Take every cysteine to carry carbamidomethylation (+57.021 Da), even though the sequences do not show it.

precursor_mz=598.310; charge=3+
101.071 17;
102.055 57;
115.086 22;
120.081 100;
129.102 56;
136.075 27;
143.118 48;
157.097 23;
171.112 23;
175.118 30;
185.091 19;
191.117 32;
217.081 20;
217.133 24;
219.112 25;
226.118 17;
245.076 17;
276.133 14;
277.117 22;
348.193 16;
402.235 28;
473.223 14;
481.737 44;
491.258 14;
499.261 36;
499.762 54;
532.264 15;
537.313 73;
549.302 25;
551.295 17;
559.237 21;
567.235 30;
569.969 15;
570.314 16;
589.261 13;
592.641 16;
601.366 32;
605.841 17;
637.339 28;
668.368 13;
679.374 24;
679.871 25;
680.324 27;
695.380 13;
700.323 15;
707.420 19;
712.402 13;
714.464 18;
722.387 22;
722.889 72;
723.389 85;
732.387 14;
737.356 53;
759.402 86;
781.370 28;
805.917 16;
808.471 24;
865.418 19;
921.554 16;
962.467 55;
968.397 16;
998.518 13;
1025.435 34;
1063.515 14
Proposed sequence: AFTPLTVTPQGEYNVR
Chance of being right: 0.99
Monoisotopic mass: 1791.9155 Da
Backbone bonds with an ion: 7 of 15
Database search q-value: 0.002
Termini: one end was not made by the enzyme
Fragment annotation:
101.071 17 "imm(Q)";
102.055 57 "imm(E)";
115.086 22 "n/a";
120.081 100 "imm(F)";
129.102 56 "n/a";
136.075 27 "imm(Y)";
143.118 48 "n/a";
157.097 23 "n/a";
171.112 23 "n/a";
175.118 30 "y1";
185.091 19 "n/a";
191.117 32 "a2";
217.081 20 "n/a";
217.133 24 "n/a";
219.112 25 "b2";
226.118 17 "n/a";
245.076 17 "n/a";
276.133 14 "n/a";
277.117 22 "n/a";
348.193 16 "n/a";
402.235 28 "n/a";
473.223 14 "y8-17(2+)";
481.737 44 "y8(2+)";
491.258 14 "n/a";
499.261 36 "n/a";
499.762 54 "n/a";
532.264 15 "y9(2+)";
537.313 73 "n/a";
549.302 25 "n/a";
551.295 17 "y4";
559.237 21 "n/a";
567.235 30 "n/a";
569.969 15 "n/a";
570.314 16 "n/a";
589.261 13 "n/a";
592.641 16 "prec-17(3+)";
601.366 32 "n/a";
605.841 17 "n/a";
637.339 28 "n/a";
668.368 13 "n/a";
679.374 24 "n/a";
679.871 25 "n/a";
680.324 27 "n/a";
695.380 13 "n/a";
700.323 15 "n/a";
707.420 19 "n/a";
712.402 13 "b7-18";
714.464 18 "n/a";
722.387 22 "n/a";
722.889 72 "n/a";
723.389 85 "n/a";
732.387 14 "n/a";
737.356 53 "y6";
759.402 86 "n/a";
781.370 28 "n/a";
805.917 16 "n/a";
808.471 24 "n/a";
865.418 19 "y7";
921.554 16 "n/a";
962.467 55 "y8";
968.397 16 "n/a";
998.518 13 "n/a";
1025.435 34 "n/a";
1063.515 14 "y9"

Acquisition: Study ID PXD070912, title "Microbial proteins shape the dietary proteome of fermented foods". Recorded for this sample: material: tempeh; extract: SDS lysate, S-Trap tryptic peptides. Protein digestion was performed with trypsin. MS instrument: Orbitrap Exploris 480 | fragmentation: HCD.